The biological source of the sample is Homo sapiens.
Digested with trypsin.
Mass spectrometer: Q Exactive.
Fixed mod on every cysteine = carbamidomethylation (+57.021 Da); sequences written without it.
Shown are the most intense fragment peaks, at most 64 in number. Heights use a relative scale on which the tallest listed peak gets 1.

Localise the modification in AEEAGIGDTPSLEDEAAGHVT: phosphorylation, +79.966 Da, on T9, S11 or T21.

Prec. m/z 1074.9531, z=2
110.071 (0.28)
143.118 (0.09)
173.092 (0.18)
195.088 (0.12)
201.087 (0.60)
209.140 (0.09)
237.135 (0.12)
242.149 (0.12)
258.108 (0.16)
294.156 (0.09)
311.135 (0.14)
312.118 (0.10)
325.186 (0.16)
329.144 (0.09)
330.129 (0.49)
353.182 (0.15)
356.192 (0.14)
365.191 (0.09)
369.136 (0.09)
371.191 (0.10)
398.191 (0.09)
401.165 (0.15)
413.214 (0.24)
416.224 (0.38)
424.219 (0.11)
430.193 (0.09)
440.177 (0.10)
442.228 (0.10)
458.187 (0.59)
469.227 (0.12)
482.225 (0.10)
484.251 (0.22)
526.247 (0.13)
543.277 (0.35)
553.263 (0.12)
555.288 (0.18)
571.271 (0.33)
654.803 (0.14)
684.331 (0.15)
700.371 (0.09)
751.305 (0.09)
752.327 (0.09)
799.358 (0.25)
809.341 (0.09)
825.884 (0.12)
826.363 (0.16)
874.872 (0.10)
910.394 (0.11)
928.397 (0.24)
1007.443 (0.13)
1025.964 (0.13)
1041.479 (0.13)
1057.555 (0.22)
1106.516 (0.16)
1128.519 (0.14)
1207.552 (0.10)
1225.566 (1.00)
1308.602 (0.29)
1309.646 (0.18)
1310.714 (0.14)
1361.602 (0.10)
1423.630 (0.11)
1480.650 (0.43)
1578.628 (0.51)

Site assignment: T9 (AEEAGIGDT(ph)PSLEDEAAGHVT). Modification at T9 explains y11 at 1128.519 and y12 at 1225.566; modification at S11 does not. Modification at T9 explains y4 at 413.214, y8 at 799.358 and y12 at 1225.566; modification at T21 does not.

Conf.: confident
Fragment assignments: 356.192 -> y3 +HVT | 413.214 -> y4 +G | 484.251 -> y5 +A | 555.288 -> y6 +A | 684.331 -> y7 +E | 799.358 -> y8 +D | 928.397 -> y9 +E | 1041.479 -> y10 +L | 1128.519 -> y11 +S | 1225.566 -> y12 +P | 1578.628 -> y15 +GDT(ph) | 874.872 -> y17++ +GI | 910.394 -> y18++ +A | 201.087 -> b2 +AE | 330.129 -> b3 +E | 401.165 -> b4 +A | 458.187 -> b5 +G | 571.271 -> b6 +I | 1207.552 -> y12-H2O | 1308.602 -> y13-H3PO4 | 654.803 -> y13-H3PO4++ | 1423.630 -> y14-H3PO4 | 1480.650 -> y15-H3PO4 | 825.884 -> y17-H3PO4++ | 312.118 -> b3-H2O | 440.177 -> b5-H2O | 553.263 -> b6-H2O | 826.363 -> b9-H3PO4 | 173.092 -> a2 | 430.193 -> a5 | 543.277 -> a6 | 1025.964 -> p-H3PO4++ | 195.088 -> int. GH | 209.140 -> int. HV-CO | 237.135 -> int. HV | 242.149 -> int. AGI | 258.108 -> int. EAG | 294.156 -> int. GHV | 329.144 -> int. EAAG | 365.191 -> int. AGHV | 371.191 -> int. EAGI | 110.071 -> immonium H